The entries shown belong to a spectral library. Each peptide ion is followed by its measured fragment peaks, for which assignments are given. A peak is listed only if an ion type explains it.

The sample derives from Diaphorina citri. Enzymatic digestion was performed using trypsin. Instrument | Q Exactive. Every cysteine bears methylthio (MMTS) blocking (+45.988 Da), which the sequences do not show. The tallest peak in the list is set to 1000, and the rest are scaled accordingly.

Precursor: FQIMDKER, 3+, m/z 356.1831
84.0448 <60> imm E-H2O
84.0811 <103> imm K-NH3
86.0968 <274> imm L/I
88.0392 <18> imm D
101.0708 <16> imm Q
102.0551 <30> imm E
104.0529 <149> imm M
120.0807 <1000> imm F
175.1183 <113> y1
208.1187 <17> y3-NH3²⁺
244.1293 <22> int. DK
274.1456 <24> y4²⁺
276.1336 <35> b2
304.1609 <70> y2
339.6641 <37> y5²⁺
432.2542 <114> y3
451.2299 <29> y7-H2O²⁺
451.7257 <85> y7-NH3²⁺
547.2833 <117> y4
678.3215 <130> y5
Estimated probability: 99%

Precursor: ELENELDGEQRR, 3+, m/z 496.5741
112.0871 <160> imm R-NH3
175.1187 <231> y1
215.1388 <584> a2
216.0965 <90> int. EN-CO
225.1229 <221> b2-H2O
226.0830 <150> int. EN-H2O
230.1420 <203> y3²⁺
243.1335 <89> b2
244.0912 <120> int. EN
323.1740 <1000> y5²⁺
380.6882 <272> y6²⁺
437.2306 <321> y7²⁺
492.7467 <131> y8-H2O²⁺
501.7509 <231> y8²⁺
558.7724 <500> y9²⁺
614.2841 <142> y10-H2O²⁺
614.7847 <303> y10-NH3²⁺
623.2923 <479> y10²⁺
Estimated probability: 99%

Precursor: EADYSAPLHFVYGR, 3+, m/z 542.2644
120.0806 <37> imm F
131.0814 <60> int. SA-CO
136.0756 <1000> imm Y
159.0762 <33> int. SA
173.0919 <236> a2
175.1198 <56> y1
183.0762 <182> b2-H2O
201.0875 <37> b2
233.0920 <119> int. YS-H2O
251.1021 <406> int. YS
251.1514 <36> int. LH
257.1385 <48> int. HF-CO
279.0963 <86> int. DY
285.1346 <93> int. HF
298.1034 <167> b3-H2O
348.1187 <112> int. DYS-H2O
366.1301 <55> int. DYS
389.7028 <615> y6²⁺
395.2029 <137> y3
446.2479 <61> y7²⁺
494.2741 <146> y4
494.7702 <466> y8²⁺
530.2903 <170> y9²⁺
573.8068 <128> y10²⁺
641.3411 <606> y5
655.3362 <103> y11²⁺
761.3835 <59> y6-NH3
778.3994 <301> y6
891.4791 <135> y7
988.5383 <246> y8
Estimated probability: 99%

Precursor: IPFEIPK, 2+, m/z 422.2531
70.0658 <604> imm P
84.0814 <99> imm K-NH3
86.0970 <1000> imm L/I
120.0810 <62> imm F
129.1024 <99> y1-H2O
147.1134 <65> y1
183.1479 <50> a2
211.1449 <67> b2
217.1338 <98> int. PF-CO
226.1558 <78> y2-H2O
244.1657 <281> y2
245.1288 <115> int. PF
277.1205 <99> int. FE
357.2484 <58> y3
365.7112 <304> y6²⁺
374.1716 <156> int. PFE
487.2589 <47> b4
Estimated probability: 98%

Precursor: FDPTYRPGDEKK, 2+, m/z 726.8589
120.0807 <278> imm F
129.1021 <429> y1-H2O
130.0858 <178> y1-NH3
136.0753 <41> imm Y
147.1128 <305> y1
171.1125 <81> int. PT-CO
199.1078 <49> int. PT
235.1069 <86> a2
240.1325 <54> int. EK-H2O
258.1457 <36> int. EK
263.1033 <79> b2
275.2070 <170> y2
386.2389 <63> y3-H2O
404.2490 <94> y3
518.2734 <72> int. PTYR
586.8059 <123> y10-H2O²⁺
587.3046 <127> y10-NH3²⁺
595.8110 <1000> y10²⁺
656.3210 <59> y6-NH3
718.3505 <65> precursor-NH3²⁺
829.4528 <55> y7
917.4040 <48> b8-NH3
992.5192 <77> y8
1049.4657 <93> b9
1190.6085 <130> y10
Estimated probability: 99%

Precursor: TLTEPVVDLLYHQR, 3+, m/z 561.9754
136.0755 <293> imm Y
175.1187 <64> y1
187.1439 <1000> a2
197.1278 <301> b2-H2O
201.1233 <166> int. DL-CO
203.1024 <175> int. TE-CO
215.1392 <198> b2
229.1165 <46> int. DL
231.0968 <134> int. TE
296.1963 <72> int. PVV
298.1765 <68> b3-H2O
303.1780 <115> y2
411.2211 <131> int. PVVD
440.2351 <129> y3
603.2960 <262> y4
620.3417 <149> y10²⁺
716.3784 <221> y5
829.4677 <163> y6
944.4938 <282> y7
1043.5602 <232> y8
Estimated probability: 99%